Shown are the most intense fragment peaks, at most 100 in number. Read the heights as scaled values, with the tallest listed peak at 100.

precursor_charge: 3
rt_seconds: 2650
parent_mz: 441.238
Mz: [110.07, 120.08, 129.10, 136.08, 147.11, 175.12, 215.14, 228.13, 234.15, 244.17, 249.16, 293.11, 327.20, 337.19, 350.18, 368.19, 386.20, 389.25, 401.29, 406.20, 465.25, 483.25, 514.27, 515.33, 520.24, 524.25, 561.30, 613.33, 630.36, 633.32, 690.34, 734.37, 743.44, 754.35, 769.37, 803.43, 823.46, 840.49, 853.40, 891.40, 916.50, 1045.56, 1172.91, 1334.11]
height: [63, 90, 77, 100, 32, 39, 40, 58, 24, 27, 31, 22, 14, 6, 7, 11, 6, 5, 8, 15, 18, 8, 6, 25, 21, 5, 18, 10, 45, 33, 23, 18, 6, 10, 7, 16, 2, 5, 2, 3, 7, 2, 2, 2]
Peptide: LYELLEGDNKK
Chance of being right: 99%
Elemental formula: C59H96N14O20; Theoretical neutral mass: 1320.6925 Da; Matched intensity: 34%; Bond coverage: 7 of 10; Source protein: HAUS augmin-like complex subunit 3 (Haus3, Q8QZX2); Observed mass: 1320.692 Da; Stretches of unproven order: L1-Y2, G7-D8, N9-K10
Peaks accounted for: 129.10 = y1-H2O | 136.08 = immonium Y | 147.11 = y1 | 249.16 = a2 | 389.25 = y3 | 406.20 = b3 | 514.27 = y9-H2O++ | 561.30 = y5 | 690.34 = y6 | 803.43 = y7 | 916.50 = y8 | 1045.56 = y9

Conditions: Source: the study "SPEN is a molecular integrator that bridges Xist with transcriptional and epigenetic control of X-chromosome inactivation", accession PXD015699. Species sampled: Mus musculus. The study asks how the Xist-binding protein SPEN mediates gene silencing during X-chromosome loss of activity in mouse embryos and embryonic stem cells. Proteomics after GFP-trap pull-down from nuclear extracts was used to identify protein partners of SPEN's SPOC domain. Recorded for this sample: material: nuclear extract; extract: GFP-trap immunoprecipitate. Digested with trypsin. The measurements used Q Exactive HF-X as the mass spectrometer and HCD for fragmentation.